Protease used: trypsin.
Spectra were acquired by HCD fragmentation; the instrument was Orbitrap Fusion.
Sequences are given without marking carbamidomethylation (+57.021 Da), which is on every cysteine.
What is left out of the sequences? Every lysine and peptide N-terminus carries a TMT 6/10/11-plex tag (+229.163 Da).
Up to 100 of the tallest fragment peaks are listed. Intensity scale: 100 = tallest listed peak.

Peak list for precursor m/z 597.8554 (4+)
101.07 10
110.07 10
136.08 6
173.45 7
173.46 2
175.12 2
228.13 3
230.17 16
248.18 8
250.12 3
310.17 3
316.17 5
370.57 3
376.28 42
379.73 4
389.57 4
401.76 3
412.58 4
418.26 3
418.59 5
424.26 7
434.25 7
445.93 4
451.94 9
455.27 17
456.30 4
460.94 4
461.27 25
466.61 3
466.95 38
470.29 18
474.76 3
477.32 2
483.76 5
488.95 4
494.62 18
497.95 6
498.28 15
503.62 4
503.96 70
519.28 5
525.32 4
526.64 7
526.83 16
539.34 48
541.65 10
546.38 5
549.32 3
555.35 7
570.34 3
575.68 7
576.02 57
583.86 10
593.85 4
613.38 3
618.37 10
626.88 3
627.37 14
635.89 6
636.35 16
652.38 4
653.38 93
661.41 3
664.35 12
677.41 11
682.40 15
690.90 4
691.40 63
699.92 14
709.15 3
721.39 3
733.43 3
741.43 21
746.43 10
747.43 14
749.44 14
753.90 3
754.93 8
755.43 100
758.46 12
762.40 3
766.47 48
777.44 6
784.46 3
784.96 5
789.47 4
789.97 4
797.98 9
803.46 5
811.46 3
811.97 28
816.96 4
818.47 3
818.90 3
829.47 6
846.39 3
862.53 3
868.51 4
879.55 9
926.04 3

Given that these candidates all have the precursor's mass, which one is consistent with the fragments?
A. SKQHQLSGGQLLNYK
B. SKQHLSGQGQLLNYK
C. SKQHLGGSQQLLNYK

Choose C, SKQHLGGSQQLLNYK. For the b and y ions, the match counts are 14 for A, 16 for B and 21 for C.

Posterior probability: 99%
Peak labels:
imm(Q): 101.07
imm(H): 110.07
imm(Y): 136.08
internal LN: 228.13
tag ion: 230.17
b6^3: 370.57
y1: 376.28
b7^3: 389.57
b3^2: 401.76
b8^3: 418.59
b9^3: 461.27
b4^2: 470.29
b10^3: 503.96
b5^2: 526.83
y2: 539.34
b11^3: 541.65
b6^2: 555.35
b7^2: 583.86
b8-H2O^2: 618.37
b8^2: 627.37
y3-NH3: 636.35
y3: 653.38
b9-H2O^2: 682.40
b9^2: 691.40
b10-H2O^2: 746.43
y4-NH3: 749.44
b10^2: 755.43
y4: 766.47
b11-NH3^2: 803.46
b11^2: 811.97
y5-NH3: 862.53
b12^2: 868.51
y5: 879.55